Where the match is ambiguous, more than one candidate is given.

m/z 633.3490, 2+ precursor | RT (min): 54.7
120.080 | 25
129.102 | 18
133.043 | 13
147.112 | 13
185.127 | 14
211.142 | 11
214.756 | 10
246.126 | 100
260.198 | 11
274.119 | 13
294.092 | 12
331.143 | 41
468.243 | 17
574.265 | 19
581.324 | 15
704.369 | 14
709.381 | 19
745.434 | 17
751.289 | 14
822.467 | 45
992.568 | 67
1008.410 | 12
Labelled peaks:
m/z 147.112: y1 +K
m/z 468.243: y4 +SSF
m/z 581.324: y5 +L
m/z 709.381: y6 +Q
m/z 822.467: y7 +L
m/z 992.568: y9 +GI
m/z 274.119: b2 +C(+57.02)L
m/z 331.143: b3 +G
m/z 129.102: y1-H2O
m/z 133.043: a1
m/z 246.126: a2
m/z 120.080: immonium F
Interpretation: C(+57.02)LGILQLSSFK
Estimated probability: 99%
Molecular formula: C57H96N14O16S | Mass error: -1.2 ppm | Backbone bonds with an ion: 7 of 10 | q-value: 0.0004 | Protein's organism: Caenorhabditis elegans | Measured neutral mass: 1264.683 Da | Order not fixed by the main ion series: C1-L2, S8-F10

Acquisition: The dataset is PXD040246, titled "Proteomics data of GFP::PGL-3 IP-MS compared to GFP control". The sample was obtained from Caenorhabditis elegans. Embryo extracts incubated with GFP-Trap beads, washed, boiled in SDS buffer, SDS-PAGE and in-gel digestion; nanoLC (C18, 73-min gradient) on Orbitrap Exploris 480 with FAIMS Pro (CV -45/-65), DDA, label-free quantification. Experimental condition: material: embryos; treatment: heat stress (26 °C); extract: GFP-Trap immunoprecipitation. The digestion used trypsin. Spectra were acquired by HCD fragmentation; the instrument was Orbitrap Exploris 480.